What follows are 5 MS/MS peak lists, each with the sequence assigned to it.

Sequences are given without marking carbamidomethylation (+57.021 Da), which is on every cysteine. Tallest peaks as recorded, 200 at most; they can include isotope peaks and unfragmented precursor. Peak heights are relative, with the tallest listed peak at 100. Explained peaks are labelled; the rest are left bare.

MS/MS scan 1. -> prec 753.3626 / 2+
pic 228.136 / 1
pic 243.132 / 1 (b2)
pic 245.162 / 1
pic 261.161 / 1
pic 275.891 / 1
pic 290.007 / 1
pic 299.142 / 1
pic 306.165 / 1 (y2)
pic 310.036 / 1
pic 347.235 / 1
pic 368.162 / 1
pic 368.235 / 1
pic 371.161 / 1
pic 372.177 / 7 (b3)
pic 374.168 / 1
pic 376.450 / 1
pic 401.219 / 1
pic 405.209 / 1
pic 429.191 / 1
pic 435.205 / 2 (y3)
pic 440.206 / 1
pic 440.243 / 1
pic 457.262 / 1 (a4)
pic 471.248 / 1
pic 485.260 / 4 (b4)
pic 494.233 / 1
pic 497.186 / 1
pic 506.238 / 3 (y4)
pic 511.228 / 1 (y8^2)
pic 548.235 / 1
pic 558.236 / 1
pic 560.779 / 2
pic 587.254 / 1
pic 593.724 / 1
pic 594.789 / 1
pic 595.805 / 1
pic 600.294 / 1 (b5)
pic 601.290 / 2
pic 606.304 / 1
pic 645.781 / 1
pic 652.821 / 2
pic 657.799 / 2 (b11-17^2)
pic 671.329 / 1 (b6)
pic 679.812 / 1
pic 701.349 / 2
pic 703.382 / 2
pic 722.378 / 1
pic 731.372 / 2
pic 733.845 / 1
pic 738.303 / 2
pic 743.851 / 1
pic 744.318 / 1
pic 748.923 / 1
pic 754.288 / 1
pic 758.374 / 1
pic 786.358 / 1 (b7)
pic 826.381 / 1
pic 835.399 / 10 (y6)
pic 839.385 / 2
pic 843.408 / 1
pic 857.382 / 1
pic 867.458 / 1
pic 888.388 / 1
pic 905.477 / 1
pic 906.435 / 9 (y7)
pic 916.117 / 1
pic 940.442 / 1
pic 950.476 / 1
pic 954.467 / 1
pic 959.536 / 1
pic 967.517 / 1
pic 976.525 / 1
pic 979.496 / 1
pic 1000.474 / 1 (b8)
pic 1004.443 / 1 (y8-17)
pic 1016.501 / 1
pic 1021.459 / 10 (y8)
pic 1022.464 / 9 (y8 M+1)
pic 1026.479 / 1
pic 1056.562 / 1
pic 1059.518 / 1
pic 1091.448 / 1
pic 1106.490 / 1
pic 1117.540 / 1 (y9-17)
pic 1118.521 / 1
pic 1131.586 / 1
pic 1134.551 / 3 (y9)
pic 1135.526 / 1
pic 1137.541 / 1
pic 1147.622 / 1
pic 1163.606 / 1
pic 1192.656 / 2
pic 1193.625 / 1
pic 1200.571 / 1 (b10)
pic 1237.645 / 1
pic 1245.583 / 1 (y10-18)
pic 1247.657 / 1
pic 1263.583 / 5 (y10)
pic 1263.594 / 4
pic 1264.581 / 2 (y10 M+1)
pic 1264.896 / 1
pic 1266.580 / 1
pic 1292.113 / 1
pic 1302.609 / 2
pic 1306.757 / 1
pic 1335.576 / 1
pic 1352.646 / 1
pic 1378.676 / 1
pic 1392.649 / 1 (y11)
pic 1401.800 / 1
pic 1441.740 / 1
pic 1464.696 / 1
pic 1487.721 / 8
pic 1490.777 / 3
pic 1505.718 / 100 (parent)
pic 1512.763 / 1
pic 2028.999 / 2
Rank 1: LEELDADK[+86.0368]AEMR
Match probability: 90%
Mods: hydroxyisobutyrylation on K8 | Theoretical neutral mass: 1504.7079 Da | Precursor mass error: +1.8 ppm | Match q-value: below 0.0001 | From protein: ATP-binding cassette sub-family F member 2 (Abcf2, Q99LE6) | Residues: 201-212 | Measured neutral mass: 1504.711 Da | Order not fixed by the main ion series: M11-R12

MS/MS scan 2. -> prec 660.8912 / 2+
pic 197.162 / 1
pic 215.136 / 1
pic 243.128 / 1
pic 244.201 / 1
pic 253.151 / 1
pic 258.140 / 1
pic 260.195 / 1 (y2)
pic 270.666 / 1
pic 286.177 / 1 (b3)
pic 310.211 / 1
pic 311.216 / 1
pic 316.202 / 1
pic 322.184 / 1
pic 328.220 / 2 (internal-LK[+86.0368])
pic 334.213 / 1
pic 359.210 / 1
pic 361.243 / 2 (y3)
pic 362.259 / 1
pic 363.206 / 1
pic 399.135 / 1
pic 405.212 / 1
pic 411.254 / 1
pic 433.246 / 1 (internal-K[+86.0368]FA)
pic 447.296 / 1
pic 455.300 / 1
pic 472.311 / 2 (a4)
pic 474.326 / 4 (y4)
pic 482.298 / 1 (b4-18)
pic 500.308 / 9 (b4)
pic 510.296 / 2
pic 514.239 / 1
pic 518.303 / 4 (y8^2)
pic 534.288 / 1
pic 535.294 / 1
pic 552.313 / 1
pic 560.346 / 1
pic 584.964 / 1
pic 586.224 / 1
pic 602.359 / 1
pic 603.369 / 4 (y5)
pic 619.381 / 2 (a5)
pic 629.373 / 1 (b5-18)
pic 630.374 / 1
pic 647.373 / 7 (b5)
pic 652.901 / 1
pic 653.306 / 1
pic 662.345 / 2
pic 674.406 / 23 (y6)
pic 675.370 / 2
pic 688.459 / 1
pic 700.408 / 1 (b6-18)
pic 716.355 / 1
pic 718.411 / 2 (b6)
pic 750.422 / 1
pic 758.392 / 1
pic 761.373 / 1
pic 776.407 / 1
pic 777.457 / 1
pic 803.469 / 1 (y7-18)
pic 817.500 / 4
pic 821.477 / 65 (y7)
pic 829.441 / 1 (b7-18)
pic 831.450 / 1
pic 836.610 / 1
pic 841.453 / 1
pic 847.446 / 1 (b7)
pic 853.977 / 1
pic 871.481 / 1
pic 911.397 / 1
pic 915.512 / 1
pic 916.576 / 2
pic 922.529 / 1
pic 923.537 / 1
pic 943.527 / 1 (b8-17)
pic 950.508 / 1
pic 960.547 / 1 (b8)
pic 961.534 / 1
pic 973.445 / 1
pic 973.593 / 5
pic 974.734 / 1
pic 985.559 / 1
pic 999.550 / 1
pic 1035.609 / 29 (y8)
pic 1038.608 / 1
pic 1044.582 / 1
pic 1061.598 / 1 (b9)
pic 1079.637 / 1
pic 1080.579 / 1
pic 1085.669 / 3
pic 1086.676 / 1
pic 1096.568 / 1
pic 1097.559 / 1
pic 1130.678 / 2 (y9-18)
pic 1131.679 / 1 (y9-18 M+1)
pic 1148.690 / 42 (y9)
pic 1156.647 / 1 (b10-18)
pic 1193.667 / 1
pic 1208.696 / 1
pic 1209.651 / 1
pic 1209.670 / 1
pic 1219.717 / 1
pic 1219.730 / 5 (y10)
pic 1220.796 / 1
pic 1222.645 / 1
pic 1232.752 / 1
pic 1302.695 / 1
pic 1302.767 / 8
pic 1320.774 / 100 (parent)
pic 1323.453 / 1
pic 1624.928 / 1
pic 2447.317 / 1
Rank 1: TALK[+86.0368]FAELTLK
Match probability: 90%
Mods: hydroxyisobutyrylation on K4 | Theoretical neutral mass: 1319.7701 Da | Precursor mass error: -1.7 ppm | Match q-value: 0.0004 | From protein: Cytosolic 10-formyltetrahydrofolate dehydrogenase (Aldh1l1, Q8R0Y6) | Residues: 605-615 | Measured neutral mass: 1319.768 Da | Order not fixed by the main ion series: L10-K11

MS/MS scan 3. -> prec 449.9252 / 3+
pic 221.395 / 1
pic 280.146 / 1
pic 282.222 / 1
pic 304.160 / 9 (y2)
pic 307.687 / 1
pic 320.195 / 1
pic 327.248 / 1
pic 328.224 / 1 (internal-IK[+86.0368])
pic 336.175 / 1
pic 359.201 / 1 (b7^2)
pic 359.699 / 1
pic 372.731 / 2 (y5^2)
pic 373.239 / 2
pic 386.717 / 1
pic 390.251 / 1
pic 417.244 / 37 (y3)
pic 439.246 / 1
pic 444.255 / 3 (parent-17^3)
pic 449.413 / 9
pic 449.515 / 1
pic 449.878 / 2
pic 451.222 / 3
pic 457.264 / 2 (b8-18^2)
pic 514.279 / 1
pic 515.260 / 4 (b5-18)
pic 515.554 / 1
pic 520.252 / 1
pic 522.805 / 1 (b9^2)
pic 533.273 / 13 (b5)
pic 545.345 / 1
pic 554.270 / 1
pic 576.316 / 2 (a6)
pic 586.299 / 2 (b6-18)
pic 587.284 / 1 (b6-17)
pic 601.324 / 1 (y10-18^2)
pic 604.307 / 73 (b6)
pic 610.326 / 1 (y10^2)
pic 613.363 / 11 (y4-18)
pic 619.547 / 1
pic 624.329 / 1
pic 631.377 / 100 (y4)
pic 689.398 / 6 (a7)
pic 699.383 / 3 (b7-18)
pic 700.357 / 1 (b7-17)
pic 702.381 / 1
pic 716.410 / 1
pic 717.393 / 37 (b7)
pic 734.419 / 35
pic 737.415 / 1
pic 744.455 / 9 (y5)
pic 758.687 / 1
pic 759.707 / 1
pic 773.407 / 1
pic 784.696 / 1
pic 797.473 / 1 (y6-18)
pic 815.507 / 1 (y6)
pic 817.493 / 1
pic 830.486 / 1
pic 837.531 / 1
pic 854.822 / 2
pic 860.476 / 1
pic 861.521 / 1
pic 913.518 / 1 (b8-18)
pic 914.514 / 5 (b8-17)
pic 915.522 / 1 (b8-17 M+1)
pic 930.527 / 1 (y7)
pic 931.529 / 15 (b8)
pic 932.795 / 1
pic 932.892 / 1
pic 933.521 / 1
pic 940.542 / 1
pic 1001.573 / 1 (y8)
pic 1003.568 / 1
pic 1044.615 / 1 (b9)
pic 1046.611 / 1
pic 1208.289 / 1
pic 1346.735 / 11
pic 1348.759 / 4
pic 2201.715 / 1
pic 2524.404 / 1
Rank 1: KFAADAIK[+86.0368]LER
Match probability: 90%
Mods: hydroxyisobutyrylation on K8 | Theoretical neutral mass: 1346.7558 Da | Precursor mass error: -1.5 ppm | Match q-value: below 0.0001 | From protein: Transaldolase (Taldo1, Q93092) | Residues: 314-324 | Measured neutral mass: 1346.754 Da | Order not fixed by the main ion series: F2-A3, E10-R11

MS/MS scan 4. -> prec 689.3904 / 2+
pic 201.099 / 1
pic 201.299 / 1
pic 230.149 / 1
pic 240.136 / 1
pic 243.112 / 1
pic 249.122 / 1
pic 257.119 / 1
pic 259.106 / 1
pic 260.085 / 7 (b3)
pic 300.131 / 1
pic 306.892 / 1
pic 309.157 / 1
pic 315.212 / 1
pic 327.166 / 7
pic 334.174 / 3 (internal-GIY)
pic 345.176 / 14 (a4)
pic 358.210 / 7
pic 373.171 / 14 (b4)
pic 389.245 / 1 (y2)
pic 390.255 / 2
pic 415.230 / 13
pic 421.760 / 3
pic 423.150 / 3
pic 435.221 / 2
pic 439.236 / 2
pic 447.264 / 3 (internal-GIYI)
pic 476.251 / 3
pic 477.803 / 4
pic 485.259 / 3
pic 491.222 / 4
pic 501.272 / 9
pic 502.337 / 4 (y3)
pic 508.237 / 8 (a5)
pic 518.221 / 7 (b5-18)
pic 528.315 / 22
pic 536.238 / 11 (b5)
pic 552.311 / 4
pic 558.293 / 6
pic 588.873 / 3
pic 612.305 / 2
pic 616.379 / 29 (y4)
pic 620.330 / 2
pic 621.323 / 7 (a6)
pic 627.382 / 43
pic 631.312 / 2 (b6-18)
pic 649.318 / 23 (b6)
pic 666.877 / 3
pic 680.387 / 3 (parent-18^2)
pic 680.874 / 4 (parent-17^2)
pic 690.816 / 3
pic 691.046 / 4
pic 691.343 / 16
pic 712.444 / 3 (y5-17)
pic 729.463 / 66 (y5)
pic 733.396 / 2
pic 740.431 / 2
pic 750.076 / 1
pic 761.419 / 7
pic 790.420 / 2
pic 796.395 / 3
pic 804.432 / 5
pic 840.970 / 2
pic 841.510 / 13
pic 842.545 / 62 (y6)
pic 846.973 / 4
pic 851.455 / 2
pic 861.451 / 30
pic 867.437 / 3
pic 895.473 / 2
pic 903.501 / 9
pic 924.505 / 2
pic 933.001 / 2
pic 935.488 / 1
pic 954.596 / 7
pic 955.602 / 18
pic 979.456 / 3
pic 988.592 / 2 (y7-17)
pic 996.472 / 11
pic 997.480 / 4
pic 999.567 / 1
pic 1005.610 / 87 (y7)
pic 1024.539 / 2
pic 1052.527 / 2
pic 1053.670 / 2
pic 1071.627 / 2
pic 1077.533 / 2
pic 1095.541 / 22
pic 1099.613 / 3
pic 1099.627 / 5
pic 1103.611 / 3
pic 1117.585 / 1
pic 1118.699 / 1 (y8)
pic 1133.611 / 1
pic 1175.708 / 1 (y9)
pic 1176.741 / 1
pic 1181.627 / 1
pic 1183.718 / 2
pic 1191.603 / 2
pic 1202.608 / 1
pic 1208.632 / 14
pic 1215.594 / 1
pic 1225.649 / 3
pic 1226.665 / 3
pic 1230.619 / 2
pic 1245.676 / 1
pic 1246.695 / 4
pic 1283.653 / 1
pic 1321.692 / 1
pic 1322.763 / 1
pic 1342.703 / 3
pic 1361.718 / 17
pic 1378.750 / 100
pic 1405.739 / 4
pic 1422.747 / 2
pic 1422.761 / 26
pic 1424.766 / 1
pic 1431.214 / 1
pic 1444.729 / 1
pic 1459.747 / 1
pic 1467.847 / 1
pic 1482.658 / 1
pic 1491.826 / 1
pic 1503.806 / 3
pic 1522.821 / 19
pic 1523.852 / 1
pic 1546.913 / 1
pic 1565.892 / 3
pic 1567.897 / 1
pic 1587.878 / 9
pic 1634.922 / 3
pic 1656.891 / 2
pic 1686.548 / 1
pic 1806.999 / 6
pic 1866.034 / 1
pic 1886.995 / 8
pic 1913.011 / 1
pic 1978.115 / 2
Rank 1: SDGIYIINLK[+86.0368]R
Match probability: 90%
Mods: hydroxyisobutyrylation on K10 | Theoretical neutral mass: 1376.7664 Da | Precursor mass error: -0.1 ppm | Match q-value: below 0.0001 | From protein: Small ribosomal subunit protein uS2 (Rpsa, P14206) | Residues: 43-53 | Measured neutral mass: 1376.766 Da | Order not fixed by the main ion series: S1-D2, K10-R11

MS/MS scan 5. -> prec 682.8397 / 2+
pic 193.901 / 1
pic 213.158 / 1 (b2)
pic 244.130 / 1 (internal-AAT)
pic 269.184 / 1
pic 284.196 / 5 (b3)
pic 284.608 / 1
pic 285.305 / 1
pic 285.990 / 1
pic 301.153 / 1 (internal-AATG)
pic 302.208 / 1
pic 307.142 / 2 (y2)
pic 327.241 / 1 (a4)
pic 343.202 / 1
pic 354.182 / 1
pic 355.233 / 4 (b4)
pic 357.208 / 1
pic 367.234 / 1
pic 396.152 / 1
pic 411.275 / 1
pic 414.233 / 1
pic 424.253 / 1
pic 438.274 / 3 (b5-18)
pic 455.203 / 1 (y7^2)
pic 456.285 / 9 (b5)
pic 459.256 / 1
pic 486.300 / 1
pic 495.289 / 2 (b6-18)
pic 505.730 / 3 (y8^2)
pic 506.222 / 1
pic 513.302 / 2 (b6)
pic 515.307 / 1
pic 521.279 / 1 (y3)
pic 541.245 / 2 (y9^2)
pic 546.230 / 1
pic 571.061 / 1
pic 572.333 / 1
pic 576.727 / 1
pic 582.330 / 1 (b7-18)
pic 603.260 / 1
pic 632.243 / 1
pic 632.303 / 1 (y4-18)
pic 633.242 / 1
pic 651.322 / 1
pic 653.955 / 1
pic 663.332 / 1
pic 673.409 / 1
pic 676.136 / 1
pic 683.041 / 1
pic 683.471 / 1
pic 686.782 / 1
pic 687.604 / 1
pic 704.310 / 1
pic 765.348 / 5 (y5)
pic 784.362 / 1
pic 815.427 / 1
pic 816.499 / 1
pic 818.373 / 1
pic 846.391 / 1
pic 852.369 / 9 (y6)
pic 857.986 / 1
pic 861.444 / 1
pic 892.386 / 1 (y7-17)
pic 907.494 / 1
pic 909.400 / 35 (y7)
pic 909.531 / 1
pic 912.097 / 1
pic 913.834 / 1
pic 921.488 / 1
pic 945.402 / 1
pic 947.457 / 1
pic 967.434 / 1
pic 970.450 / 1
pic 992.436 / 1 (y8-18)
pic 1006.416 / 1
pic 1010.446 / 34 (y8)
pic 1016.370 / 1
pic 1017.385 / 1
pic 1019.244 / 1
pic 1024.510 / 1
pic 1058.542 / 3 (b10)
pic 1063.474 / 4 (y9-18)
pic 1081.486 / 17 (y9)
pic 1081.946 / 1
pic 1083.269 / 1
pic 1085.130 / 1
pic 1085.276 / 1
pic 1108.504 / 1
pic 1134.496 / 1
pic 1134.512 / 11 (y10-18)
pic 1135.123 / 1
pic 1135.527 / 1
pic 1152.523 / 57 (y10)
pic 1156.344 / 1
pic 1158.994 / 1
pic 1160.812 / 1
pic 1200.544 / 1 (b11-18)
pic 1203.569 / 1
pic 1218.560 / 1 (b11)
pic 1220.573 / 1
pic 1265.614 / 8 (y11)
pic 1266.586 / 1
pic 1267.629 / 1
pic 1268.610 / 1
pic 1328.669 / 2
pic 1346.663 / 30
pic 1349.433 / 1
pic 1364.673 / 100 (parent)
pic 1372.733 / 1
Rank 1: VIAATGSDEK[+86.0368]CK
Match probability: 85%
Mods: hydroxyisobutyrylation on K10 | Theoretical neutral mass: 1363.6653 Da | Precursor mass error: -0.4 ppm | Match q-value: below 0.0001 | From protein: Quinone oxidoreductase-like protein 2 (Cryzl2, Q3UNZ8) | Residues: 192-203 | Measured neutral mass: 1363.665 Da | Order not fixed by the main ion series: D8-E9

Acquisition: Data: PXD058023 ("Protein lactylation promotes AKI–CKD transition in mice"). The biological source of the sample is Mus musculus. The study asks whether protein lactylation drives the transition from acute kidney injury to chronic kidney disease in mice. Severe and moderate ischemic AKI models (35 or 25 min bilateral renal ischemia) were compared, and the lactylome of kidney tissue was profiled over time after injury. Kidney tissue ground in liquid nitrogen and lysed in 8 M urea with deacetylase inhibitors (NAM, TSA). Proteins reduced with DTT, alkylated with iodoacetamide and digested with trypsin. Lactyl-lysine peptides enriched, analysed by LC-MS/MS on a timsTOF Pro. Digestion was done with trypsin. MS/MS acquired on timsTOF Pro. Fragments with a clear isotope pattern were recalculated as singly charged ions.